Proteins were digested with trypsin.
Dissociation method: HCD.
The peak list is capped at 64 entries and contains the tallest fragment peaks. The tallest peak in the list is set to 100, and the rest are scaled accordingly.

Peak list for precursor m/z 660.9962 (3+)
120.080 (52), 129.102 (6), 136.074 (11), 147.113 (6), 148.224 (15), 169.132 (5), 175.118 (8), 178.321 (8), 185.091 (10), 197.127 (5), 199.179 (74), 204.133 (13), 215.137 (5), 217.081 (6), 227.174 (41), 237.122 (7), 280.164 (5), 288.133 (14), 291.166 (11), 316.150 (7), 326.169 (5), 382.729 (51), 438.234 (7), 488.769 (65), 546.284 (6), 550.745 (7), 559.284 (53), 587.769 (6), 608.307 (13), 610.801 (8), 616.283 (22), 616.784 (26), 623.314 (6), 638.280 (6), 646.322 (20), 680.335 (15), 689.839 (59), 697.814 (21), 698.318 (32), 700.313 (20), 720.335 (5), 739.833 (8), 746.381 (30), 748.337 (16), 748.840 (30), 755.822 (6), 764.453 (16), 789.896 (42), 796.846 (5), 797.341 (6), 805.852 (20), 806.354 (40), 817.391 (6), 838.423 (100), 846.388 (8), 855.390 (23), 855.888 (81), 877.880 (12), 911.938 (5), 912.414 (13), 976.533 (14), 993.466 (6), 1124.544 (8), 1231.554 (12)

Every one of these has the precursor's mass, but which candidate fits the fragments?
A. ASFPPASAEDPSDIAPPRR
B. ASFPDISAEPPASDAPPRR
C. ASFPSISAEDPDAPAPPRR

C, peptide ASFPSISAEDPDAPAPPRR.

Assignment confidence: secure
Peaks accounted for: 175.118 (y1 +R) | 764.453 (y7) | 382.729 (y7^2+) | 976.533 (y9 +PD) | 488.769 (y9^2+) | 546.284 (y10^2+ +D) | 610.801 (y11^2+ +E) | 646.322 (y12^2+ +A) | 689.839 (y13^2+ +S) | 746.381 (y14^2+ +I) | 789.896 (y15^2+ +S) | 838.423 (y16^2+ +P) | 559.284 (y16^3+) | 608.307 (y17^3+ +F) | 288.133 (b3-H2O) | 120.080 (imm(F))